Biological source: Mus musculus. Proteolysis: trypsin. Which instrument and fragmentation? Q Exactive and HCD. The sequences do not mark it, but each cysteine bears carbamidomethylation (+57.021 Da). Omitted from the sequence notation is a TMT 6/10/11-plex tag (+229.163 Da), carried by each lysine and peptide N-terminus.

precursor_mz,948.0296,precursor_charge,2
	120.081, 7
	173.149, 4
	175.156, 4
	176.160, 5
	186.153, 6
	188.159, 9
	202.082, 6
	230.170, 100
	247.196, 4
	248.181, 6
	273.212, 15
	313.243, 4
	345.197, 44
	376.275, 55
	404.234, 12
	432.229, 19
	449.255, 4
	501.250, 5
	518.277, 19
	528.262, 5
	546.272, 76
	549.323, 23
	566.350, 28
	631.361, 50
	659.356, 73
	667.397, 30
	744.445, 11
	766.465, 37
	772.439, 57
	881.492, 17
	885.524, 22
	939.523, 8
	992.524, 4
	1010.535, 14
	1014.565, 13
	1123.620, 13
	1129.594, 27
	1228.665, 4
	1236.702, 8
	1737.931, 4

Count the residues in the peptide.
Length: 12 residues.

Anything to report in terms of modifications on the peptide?
Yes. What should be reported: oxidation to kynurenine on W11.

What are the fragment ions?
376.275 is y1 +K, 566.350 is y2 +W(kyn), 667.397 is y3 +T, 766.465 is y4 +V, 881.492 is y5 +D, 1010.535 is y6 +E, 1123.620 is y7 +L, 1236.702 is y8 +L, 345.197 is b1 +D, 432.229 is b2 +S, 546.272 is b3 +N, 659.356 is b4 +L, 772.439 is b5 +L, 885.524 is b6 +L, 1014.565 is b7 +E, 1129.594 is b8 +D, 1228.665 is b9 +V, 549.323 is y2-NH3, 992.524 is y6-H2O, 528.262 is b3-H2O, 404.234 is a2, 518.277 is a3, 631.361 is a4, 744.445 is a5, 939.523 is parent-NH3^2+, 202.082 is SN internal, 230.170 is intact tag

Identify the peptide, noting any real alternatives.
DSNLLLEDVTW(kyn)K
Probability correct: 0.90

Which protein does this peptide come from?
Pyruvate dehydrogenase phosphatase regulatory subunit, mitochondrial (Pdpr, Q7TSQ8), residues 608 to 619.

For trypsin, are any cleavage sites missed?
There are none.

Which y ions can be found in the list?
y1, y2, y3, y4, y5, y6, y7 and y8.

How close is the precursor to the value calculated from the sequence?
The error is -0.4 ppm, given a calculated m/z of 948.0299.